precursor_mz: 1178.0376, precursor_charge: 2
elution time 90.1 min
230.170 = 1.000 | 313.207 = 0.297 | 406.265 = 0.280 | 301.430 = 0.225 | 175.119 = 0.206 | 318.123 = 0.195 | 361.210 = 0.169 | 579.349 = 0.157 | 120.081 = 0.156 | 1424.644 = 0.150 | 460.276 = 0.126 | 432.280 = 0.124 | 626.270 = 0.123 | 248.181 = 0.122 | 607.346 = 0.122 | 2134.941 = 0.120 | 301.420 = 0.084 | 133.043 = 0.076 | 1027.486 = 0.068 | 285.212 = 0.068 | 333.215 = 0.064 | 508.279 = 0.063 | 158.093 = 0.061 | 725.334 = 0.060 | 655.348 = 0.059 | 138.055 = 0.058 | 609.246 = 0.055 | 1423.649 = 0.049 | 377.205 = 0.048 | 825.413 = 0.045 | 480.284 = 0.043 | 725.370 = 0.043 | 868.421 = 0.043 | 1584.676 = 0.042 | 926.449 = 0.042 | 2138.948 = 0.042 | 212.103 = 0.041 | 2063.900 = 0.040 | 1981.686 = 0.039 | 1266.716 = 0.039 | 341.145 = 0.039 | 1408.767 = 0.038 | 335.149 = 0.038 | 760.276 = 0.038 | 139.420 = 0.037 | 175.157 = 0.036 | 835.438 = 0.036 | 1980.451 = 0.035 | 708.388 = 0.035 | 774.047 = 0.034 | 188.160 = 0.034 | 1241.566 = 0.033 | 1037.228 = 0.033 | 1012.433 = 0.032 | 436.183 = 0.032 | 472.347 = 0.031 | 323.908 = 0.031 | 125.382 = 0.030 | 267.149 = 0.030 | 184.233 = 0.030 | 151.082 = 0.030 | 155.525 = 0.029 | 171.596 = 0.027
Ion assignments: y1 +R at 175.119 | y2 +C(cam) at 335.149 | y5 +SGF at 626.270 | y6 +V at 725.334 | b1 +(tmt)-M at 361.210 | b2 +F at 508.279 | b3 +F at 655.348 | y1-NH3 at 158.093 | y2-NH3 at 318.123 | y5-NH3 at 609.246 | a1 at 333.215 | a2 at 480.284 | internal PNE at 341.145 | F immonium at 120.081 | C(cam) immonium at 133.043 | whole tag at 230.170
Rank 1: (tmt)-MFFTC(cam)GPNEAM(ox)VVSGFC(cam)R - high
Mods: a TMT 6/10/11-plex tag on the N-terminus, carbamidomethylation on C5, oxidation on M11 and carbamidomethylation on C17
Formula: C99[13C]4H156N25[15N]O29S4
Calculated mass: 2354.0519 Da
Precursor error: +3.7 ppm
Matched intensity: 43%
Backbone bonds with an ion: 7 of 17
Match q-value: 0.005
Neutral mass: 2354.061 Da
Order taken from the database: T4-V12, S14-F16

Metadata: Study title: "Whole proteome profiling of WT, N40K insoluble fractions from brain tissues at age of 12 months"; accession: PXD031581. The origin of the sample is Mus musculus. Sample details: run type: fraction series; material: hippocampus; time: 12 months of age; extract: RIPA-insoluble fraction (8 M urea, 2% SDS); tmt mix: wild type and N40K transgenic; fraction: 34. The proteins were cleaved with trypsin. Mass spectrometer: Q Exactive HF. Fragmentation method: HCD.